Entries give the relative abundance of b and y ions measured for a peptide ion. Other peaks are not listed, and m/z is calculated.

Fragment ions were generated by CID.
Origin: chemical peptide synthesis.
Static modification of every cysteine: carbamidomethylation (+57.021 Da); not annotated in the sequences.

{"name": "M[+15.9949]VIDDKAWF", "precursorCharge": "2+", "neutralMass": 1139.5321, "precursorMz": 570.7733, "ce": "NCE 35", "peak_list": [[166.086, 8, "y1+"], [247.111, 15, "b2+"], [352.166, 9, "y2+"], [360.195, 20, "b3+"], [395.194, 1, "b7++"], [423.203, 3, "y3+"], [447.721, 4, "y7++"], [475.222, 7, "b4+"], [488.234, 100, "b8++"], [497.256, 10, "y8++"], [551.298, 13, "y4+"], [590.249, 3, "b5+"], [666.325, 7, "y5+"], [718.344, 4, "b6+"], [781.352, 41, "y6+"], [789.381, 27, "b7+"], [894.436, 54, "y7+"], [975.460, 44, "b8+"], [993.504, 2, "y8+"]]}

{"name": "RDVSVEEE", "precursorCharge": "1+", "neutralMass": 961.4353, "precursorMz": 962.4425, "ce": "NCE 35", "peak_list": [[272.135, 3, "b2+"], [371.204, 2, "b3+"], [406.146, 2, "y3+"], [458.236, 5, "b4+"], [557.304, 10, "b5+"], [686.347, 95, "b6+"], [806.341, 3, "y7+"], [815.389, 100, "b7+"]]}

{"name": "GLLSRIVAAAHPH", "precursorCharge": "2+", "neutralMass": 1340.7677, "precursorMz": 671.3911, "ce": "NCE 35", "peak_list": [[253.130, 22, "y2+"], [390.188, 2, "y3+"], [461.226, 2, "y4+"], [476.801, 1, "b10++"], [527.330, 2, "b5+"], [532.263, 4, "y5+"], [545.330, 21, "b11++"], [586.338, 1, "y11++"], [593.856, 9, "b12++"], [603.300, 22, "y6+"], [640.414, 4, "b6+"], [642.880, 13, "y12++"], [702.368, 2, "y7+"], [739.482, 5, "b7+"], [810.520, 5, "b8+"], [815.452, 2, "y8+"], [881.557, 8, "b9+"], [952.594, 29, "b10+"], [1089.653, 100, "b11+"], [1186.705, 1, "b12+"]]}

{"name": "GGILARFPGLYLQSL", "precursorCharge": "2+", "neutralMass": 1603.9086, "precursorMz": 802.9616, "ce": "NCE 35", "peak_list": [[341.218, 2, "b4+"], [347.193, 8, "y3+"], [412.255, 3, "b5+"], [460.277, 9, "y4+"], [491.795, 5, "b10++"], [568.357, 20, "b6+"], [573.327, 21, "b11++"], [623.340, 30, "y5+"], [629.869, 38, "b12++"], [689.398, 4, "y12++"], [693.898, 100, "b13++"], [715.425, 85, "b7+"], [736.424, 4, "y6+"], [737.414, 93, "b14++"], [745.940, 1, "y13++"], [774.451, 2, "y14++"], [793.445, 2, "y7+"], [812.478, 5, "b8+"], [869.499, 6, "b9+"], [890.498, 69, "y8+"], [982.583, 87, "b10+"], [1037.567, 18, "y9+"], [1145.647, 45, "b11+"], [1193.668, 10, "y10+"], [1258.731, 37, "b12+"], [1264.705, 8, "y11+"], [1386.789, 4, "b13+"]]}

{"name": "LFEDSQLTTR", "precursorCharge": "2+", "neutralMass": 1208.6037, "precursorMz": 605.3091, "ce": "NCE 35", "peak_list": [[175.119, 3, "y1+"], [261.160, 35, "b2+"], [276.167, 16, "y2+"], [377.214, 36, "y3+"], [390.202, 13, "b3+"], [475.233, 9, "y8++"], [490.298, 25, "y4+"], [505.229, 14, "b4+"], [548.767, 63, "y9++"], [592.261, 9, "b5+"], [618.357, 12, "y5+"], [705.389, 27, "y6+"], [720.320, 11, "b6+"], [820.416, 43, "y7+"], [833.404, 14, "b7+"], [934.452, 8, "b8+"], [949.458, 100, "y8+"], [1035.499, 3, "b9+"], [1096.527, 3, "y9+"]]}

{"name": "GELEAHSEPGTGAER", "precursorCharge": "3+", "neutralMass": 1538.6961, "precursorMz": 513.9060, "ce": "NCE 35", "peak_list": [[175.119, 1, "y1+"], [187.071, 15, "b2+"], [267.138, 2, "y5++"], [300.155, 7, "b3+"], [304.162, 1, "y2+"], [344.175, 86, "y7++"], [362.667, 1, "b7++"], [375.199, 2, "y3+"], [427.188, 63, "b8++"], [429.198, 4, "b4+"], [432.220, 16, "y4+"], [452.212, 11, "y9++"], [475.714, 10, "b9++"], [500.235, 3, "b5+"], [504.225, 10, "b10++"], [520.741, 1, "y10++"], [533.268, 6, "y5+"], [554.749, 27, "b11++"], [556.260, 10, "y11++"], [583.260, 5, "b12++"], [590.289, 6, "y6+"], [618.778, 2, "b13++"], [620.781, 20, "y12++"], [637.294, 2, "b6+"], [677.323, 40, "y13++"], [683.299, 2, "b14++"], [687.342, 22, "y7+"], [724.326, 1, "b7+"], [853.369, 100, "b8+"], [1007.443, 1, "b10+"]]}

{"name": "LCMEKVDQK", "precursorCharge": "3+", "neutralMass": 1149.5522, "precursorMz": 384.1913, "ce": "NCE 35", "peak_list": [[245.137, 2, "y4++"], [274.122, 16, "b2+"], [275.171, 23, "y2+"], [309.184, 1, "y5++"], [373.706, 3, "y6++"], [390.198, 2, "y3+"], [439.226, 100, "y7++"], [489.267, 3, "y4+"], [502.731, 1, "b8++"], [519.241, 42, "y8++"], [534.205, 2, "b4+"], [746.404, 1, "y6+"]]}

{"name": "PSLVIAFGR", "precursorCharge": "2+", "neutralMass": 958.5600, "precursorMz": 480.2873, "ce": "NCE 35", "peak_list": [[175.119, 2, "y1+"], [185.092, 15, "b2+"], [225.627, 2, "y4++"], [232.140, 7, "y2+"], [282.169, 5, "y5++"], [298.176, 26, "b3+"], [379.209, 36, "y3+"], [388.245, 4, "y7++"], [397.245, 51, "b4+"], [431.761, 7, "y8++"], [450.246, 55, "y4+"], [510.329, 20, "b5+"], [563.330, 100, "y5+"], [581.366, 11, "b6+"], [662.398, 48, "y6+"], [728.434, 6, "b7+"], [775.482, 38, "y7+"], [785.456, 2, "b8+"], [862.515, 14, "y8+"]]}

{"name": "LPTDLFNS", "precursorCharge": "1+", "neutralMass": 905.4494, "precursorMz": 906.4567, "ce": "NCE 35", "peak_list": [[312.192, 5, "b3+"], [367.161, 2, "y3+"], [427.219, 64, "b4+"], [480.245, 3, "y4+"], [540.303, 64, "b5+"], [595.272, 2, "y5+"], [687.371, 100, "b6+"], [696.320, 5, "y6+"], [793.373, 33, "y7+"], [801.414, 96, "b7+"]]}

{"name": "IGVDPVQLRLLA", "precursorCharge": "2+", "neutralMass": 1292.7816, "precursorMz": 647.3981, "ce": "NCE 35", "peak_list": [[203.139, 2, "y2+"], [270.181, 4, "b3+"], [316.223, 2, "y3+"], [357.237, 1, "y6++"], [385.208, 38, "b4+"], [455.298, 17, "y8++"], [472.324, 16, "y4+"], [482.261, 3, "b5+"], [489.790, 9, "b9++"], [512.811, 10, "y9++"], [546.332, 37, "b10++"], [562.345, 6, "y10++"], [581.329, 17, "b6+"], [585.408, 17, "y5+"], [590.856, 21, "y11++"], [602.874, 76, "b11++"], [709.388, 12, "b7+"], [713.467, 13, "y6+"], [812.535, 4, "y7+"], [822.472, 10, "b8+"], [909.588, 100, "y8+"], [978.573, 8, "b9+"], [1024.615, 23, "y9+"], [1091.657, 11, "b10+"], [1123.683, 1, "y10+"], [1180.705, 4, "y11+"]]}

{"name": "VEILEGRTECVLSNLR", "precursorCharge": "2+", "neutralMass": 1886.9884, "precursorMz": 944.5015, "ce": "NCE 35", "peak_list": [[288.203, 2, "y2+"], [342.202, 5, "b3+"], [402.246, 3, "y3+"], [455.286, 1, "b4+"], [489.278, 10, "y4+"], [495.755, 2, "y8++"], [514.275, 3, "b9++"], [546.279, 1, "y9++"], [584.329, 2, "b5+"], [594.290, 3, "b10++"], [602.362, 14, "y5+"], [624.330, 5, "y10++"], [641.350, 2, "b6+"], [643.824, 4, "b11++"], [652.841, 100, "y11++"], [700.366, 3, "b12++"], [701.430, 10, "y6+"], [717.362, 5, "y12++"], [743.882, 3, "b13++"], [773.904, 4, "y13++"], [797.452, 15, "b7+"], [800.904, 6, "b14++"], [830.446, 87, "y14++"], [857.446, 6, "b15++"], [861.461, 42, "y7+"], [894.967, 8, "y15++"], [898.499, 24, "b8+"], [990.504, 12, "y8+"], [1027.542, 27, "b9+"], [1091.551, 28, "y9+"], [1187.573, 7, "b10+"], [1247.652, 2, "y10+"], [1286.641, 12, "b11+"], [1304.674, 2, "y11+"], [1399.725, 22, "b12+"], [1433.717, 1, "y12+"], [1486.757, 9, "b13+"], [1600.800, 6, "b14+"], [1713.884, 13, "b15+"]]}

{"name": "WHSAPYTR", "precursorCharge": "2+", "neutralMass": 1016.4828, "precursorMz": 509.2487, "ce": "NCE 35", "peak_list": [[324.146, 66, "b2+"], [411.178, 7, "b3+"], [416.209, 23, "y7++"], [482.215, 5, "b4+"], [536.283, 10, "y4+"], [607.320, 14, "y5+"], [694.352, 100, "y6+"], [831.411, 2, "y7+"]]}

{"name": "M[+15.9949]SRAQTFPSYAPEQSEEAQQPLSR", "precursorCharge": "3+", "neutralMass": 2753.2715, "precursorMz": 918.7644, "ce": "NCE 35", "peak_list": [[375.235, 1, "y3+"], [419.697, 1, "b7++"], [472.288, 54, "y4+"], [590.271, 3, "b5+"], [593.271, 4, "b10++"], [600.346, 26, "y5+"], [628.790, 15, "b11++"], [636.813, 2, "y11++"], [691.319, 3, "b6+"], [728.405, 16, "y6+"], [741.838, 5, "b13++"], [749.860, 61, "y13++"], [785.379, 19, "y14++"], [799.442, 15, "y7+"], [805.867, 7, "b14++"], [838.388, 34, "b7+"], [849.383, 9, "b15++"], [866.910, 3, "y15++"], [910.427, 3, "y16++"], [928.485, 10, "y8+"], [958.953, 35, "y17++"], [978.426, 13, "b17++"], [1013.944, 16, "b18++"], [1022.472, 5, "b9+"], [1032.487, 4, "y18++"], [1057.527, 9, "y9+"], [1077.974, 34, "b19++"], [1083.011, 1, "y19++"], [1142.003, 100, "b20++"], [1144.559, 11, "y10+"], [1147.040, 3, "y20++"], [1185.536, 12, "b10+"], [1190.529, 3, "b21++"], [1247.071, 13, "b22++"], [1256.573, 40, "b11+"], [1272.618, 3, "y11+"], [1290.587, 9, "b23++"], [1482.668, 3, "b13+"], [1498.713, 17, "y13+"], [1569.750, 3, "y14+"]]}